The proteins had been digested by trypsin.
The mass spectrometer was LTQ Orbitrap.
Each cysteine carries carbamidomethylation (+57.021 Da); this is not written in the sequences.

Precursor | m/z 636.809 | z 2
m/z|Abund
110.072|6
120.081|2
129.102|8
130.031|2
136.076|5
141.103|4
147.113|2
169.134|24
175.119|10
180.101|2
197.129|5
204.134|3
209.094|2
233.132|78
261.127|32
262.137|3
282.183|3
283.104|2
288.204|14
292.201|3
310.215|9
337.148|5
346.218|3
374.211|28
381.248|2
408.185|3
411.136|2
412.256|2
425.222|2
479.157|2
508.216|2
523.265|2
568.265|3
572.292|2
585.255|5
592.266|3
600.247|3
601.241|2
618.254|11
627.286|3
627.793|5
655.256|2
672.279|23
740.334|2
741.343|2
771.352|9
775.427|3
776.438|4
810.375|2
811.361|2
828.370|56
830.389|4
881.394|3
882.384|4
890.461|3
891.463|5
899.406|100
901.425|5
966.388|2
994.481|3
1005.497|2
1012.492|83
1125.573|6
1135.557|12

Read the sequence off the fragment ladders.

Converting the precursor at m/z 636.809 (2+) to neutral mass gives 1271.603 Da.

Starting from water plus a proton (19.018), the y series reads from the C-terminus:
y1 175.119: +156.101 = R
y3 425.222: +250.103 = a gap (could be S + Y, in either order)
y5 672.279: +247.057 = a gap (could be C(+57.02) + S, in either order)
y6 771.352: +99.073 = V
y7 828.370: +57.018 = G
y8 899.406: +71.036 = A
y9 1012.492: +113.086 = L/I
y10 1125.573: +113.081 = L/I
Gap between the last y ion and the whole peptide (MH+): 147.04 = M(+15.99)

b series, read from the N-terminus, starting from a proton (1.007):
b2 261.127: +260.120 = a gap (could be L/I + M(+15.99), or P + Y, in either order)
b3 374.211: +113.084 = L/I

These singly charged ions give only part of the sequence: M[+15.9949]LLAGV[247.057 Da][250.103 Da]R. L = Leu or Ile.

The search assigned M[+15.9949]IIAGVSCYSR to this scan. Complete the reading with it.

247.057 Da is SC[+57.0215], whose residues add up to 247.063.
250.103 Da is YS, whose residues add up to 250.095.
The whole peptide comes to 1271.600 Da, against 1271.603 measured.

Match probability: 99%
Fragment assignments: Imm-Y (136.076), y(1) (175.119), b(2)-CH4SO (197.129), a(2) (233.132), b(2) (261.127), b(3)-CH4SO (310.215), a(3) (346.218), b(3) (374.211), b(4)-CH4SO (381.248), y(3)-NH3 (408.185), internal SCY (411.136), y(3) (425.222), y(5)-NH3 (655.256), y(5) (672.279), y(6) (771.352), y(7) (828.370), b(8)-H2O (830.389), y(8)-H2O (881.394), y(8)-NH3 (882.384), y(8) (899.406), y(9)-H2O (994.481), y(9) (1012.492), y(10) (1125.573)